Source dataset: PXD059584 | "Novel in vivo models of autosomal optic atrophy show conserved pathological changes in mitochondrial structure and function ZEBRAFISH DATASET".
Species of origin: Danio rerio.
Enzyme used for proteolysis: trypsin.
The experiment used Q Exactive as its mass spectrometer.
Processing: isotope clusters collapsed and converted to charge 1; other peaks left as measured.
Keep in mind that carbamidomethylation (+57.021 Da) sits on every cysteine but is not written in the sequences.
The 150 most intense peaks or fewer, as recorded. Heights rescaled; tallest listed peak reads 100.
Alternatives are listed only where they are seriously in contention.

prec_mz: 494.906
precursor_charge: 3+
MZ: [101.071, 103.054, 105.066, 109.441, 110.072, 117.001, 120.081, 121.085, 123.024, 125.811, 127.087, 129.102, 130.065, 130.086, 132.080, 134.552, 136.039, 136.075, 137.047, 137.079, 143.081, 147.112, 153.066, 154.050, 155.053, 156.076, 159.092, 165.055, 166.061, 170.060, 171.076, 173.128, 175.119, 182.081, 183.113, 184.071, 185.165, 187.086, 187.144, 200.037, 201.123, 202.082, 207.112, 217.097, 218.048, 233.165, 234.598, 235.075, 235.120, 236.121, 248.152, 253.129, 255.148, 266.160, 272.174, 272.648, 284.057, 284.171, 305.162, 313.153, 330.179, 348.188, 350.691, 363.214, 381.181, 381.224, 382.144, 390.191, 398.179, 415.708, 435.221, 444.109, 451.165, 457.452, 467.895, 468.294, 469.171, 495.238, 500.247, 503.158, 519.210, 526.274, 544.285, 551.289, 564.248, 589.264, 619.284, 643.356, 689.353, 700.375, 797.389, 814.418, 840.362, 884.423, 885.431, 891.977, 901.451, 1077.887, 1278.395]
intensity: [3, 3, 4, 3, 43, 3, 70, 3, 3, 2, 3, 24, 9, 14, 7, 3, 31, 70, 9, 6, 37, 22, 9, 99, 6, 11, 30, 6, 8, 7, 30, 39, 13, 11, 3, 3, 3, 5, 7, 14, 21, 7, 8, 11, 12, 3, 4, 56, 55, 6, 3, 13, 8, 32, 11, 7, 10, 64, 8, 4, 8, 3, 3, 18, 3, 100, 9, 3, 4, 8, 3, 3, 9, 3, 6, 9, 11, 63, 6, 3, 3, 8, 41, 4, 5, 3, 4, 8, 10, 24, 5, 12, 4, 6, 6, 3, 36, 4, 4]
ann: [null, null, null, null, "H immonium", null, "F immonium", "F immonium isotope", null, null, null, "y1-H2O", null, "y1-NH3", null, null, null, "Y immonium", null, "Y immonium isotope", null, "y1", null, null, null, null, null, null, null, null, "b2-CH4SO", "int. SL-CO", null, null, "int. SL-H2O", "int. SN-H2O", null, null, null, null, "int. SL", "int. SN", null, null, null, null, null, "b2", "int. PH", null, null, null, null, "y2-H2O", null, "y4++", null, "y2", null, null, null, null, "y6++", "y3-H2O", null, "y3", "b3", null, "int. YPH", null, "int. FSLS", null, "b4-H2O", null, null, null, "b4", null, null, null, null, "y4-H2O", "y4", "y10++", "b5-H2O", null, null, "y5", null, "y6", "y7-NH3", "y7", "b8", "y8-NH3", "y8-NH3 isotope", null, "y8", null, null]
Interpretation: SM(+15.99)FSLSNGVYPHK, 99%
PTMs: oxidation on M2; Chemical formula: C66H99N17O20S; Calculated monoisotopic mass: 1481.6973 Da; Intensity explained: 60%; Backbone bonds with an ion: 11 of 12; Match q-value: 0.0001; Source protein: Large ribosomal subunit protein eL6 (rpl6, Q567N5); Position in protein: 250-262; Taxon: Danio rerio; Neutral mass: 1481.696 Da